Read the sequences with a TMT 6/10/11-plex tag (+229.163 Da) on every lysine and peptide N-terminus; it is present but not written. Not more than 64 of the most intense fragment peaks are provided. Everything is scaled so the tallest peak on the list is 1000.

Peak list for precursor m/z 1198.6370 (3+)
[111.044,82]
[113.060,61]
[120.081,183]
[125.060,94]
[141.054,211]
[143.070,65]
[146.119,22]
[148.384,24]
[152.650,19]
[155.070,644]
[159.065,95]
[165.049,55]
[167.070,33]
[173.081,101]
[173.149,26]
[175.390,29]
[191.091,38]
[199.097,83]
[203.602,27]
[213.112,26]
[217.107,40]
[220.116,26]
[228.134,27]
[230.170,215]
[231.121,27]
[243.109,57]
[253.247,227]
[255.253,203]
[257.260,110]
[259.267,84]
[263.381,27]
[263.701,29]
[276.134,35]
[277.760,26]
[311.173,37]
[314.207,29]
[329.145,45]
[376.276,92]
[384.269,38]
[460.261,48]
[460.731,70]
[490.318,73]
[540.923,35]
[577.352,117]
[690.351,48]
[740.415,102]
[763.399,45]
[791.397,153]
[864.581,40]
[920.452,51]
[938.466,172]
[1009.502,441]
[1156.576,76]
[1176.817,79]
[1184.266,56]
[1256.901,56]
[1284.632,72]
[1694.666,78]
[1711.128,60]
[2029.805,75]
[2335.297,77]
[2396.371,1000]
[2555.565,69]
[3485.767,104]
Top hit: TETETFAFQAEINQLLSLIINTFYSNK, probability 90%
Chemical formula: C159[13C]8H259N35[15N]2O50
Calculated mass: 3592.9071 Da
Bond coverage: 11 of 26
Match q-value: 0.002
Protein: Histidine kinase/HSP90-like ATPase domain-containing protein (KIW84_054678, A0A9D5AIS4)
Species: Pisum sativum
Observed mass: 3592.889 Da
Order not shown by the fragments: T1-E2, T3-E4, A10-F23
Explained peaks:
ion	m/z
b7	1009.50
tag ion	230.17
imm(F)	120.08
b6	938.47
b5	791.40
y3	577.35
y4	740.42
y1	376.28
b8	1156.58
y2	490.32
b9	1284.63
b6-H2O	920.45
b2	460.26
b4	690.35
QAE internal	329.15
a5	763.40
LLS internal	314.21

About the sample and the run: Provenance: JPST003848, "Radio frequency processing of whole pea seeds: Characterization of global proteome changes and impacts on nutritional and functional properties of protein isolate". Sampled organism(s): Lathyrus oleraceus subsp. oleraceus. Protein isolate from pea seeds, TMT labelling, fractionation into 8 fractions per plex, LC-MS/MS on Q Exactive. The sample: material: seed protein isolate. Proteolysis: trypsin. The mass spectrometer used for acquisition was Q Exactive.